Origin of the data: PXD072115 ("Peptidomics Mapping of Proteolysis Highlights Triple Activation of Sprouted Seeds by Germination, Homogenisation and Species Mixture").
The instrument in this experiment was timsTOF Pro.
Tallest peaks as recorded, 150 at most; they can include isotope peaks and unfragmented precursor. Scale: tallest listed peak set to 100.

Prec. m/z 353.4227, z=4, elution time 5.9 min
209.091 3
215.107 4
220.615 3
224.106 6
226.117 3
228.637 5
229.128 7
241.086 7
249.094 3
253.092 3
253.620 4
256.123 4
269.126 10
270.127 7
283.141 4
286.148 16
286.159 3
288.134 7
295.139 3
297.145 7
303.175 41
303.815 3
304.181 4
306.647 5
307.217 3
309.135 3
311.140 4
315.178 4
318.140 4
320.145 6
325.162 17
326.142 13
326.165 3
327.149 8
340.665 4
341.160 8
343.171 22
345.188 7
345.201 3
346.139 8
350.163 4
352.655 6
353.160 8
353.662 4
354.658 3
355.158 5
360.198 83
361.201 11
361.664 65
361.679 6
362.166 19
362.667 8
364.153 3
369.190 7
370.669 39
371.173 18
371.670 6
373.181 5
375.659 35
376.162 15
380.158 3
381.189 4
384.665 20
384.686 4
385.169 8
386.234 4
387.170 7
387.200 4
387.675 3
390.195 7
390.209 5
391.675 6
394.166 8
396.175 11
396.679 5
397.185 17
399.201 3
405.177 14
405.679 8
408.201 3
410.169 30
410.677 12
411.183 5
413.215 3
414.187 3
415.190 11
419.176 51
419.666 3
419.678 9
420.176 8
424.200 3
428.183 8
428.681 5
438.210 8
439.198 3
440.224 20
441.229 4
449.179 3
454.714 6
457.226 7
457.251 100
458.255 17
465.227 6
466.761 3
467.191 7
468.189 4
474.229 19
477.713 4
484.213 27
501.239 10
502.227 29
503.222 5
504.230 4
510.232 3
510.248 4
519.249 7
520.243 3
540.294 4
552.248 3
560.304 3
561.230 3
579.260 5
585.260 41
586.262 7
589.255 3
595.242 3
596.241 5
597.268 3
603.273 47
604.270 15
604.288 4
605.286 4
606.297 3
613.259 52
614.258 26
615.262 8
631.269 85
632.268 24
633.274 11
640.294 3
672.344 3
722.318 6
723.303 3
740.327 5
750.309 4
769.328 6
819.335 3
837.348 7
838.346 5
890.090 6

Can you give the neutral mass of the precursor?
1409.662 Da; that is (m/z − 1.00728) times 4.

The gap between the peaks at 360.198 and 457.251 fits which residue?
The peaks are 97.053 apart, matching proline (P) with residue mass 97.053.

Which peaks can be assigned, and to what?
- y2, 303.175
- y3, 360.198
- y4, 457.251
- y4++, 229.128
- b3, 415.190
- b4, 502.227
- b5, 631.269
- b6++, 384.665
- b7++, 428.183
- b8++, 477.713
- y2-NH3, 286.148
- y3-NH3, 343.171
- y4-NH3, 440.224
- y4-NH3++, 220.615
- b2-H2O, 241.086
- b3-H2O, 397.185
- b4-H2O, 484.213
- b5-H2O, 613.259
- b6-H2O, 750.309
- b6-H2O++, 375.659
- b7-H2O, 837.348
- b7-H2O++, 419.176
- b7-NH3++, 419.666
- a3, 387.200
- a4, 474.229
- a5, 603.273
- int. ERS, 373.181
- y2 13C, 304.181
- y3 13C, 361.201
- b6-H2O++ 13C, 376.162
- b6++ 13C, 385.169
- b7-H2O++ 13C, 419.678
- b7-H2O++ 13C2, 420.176
- b7++ 13C, 428.681
- y4-NH3 13C, 441.229
- y4 13C, 458.255
- b5-H2O 13C, 614.258
- b5-H2O 13C2, 615.262
- b5 13C, 632.268
- b5 13C2, 633.274
- b7-H2O 13C, 838.346

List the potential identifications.
EERSEHSVPGQR
Match confidence: near certain, 99%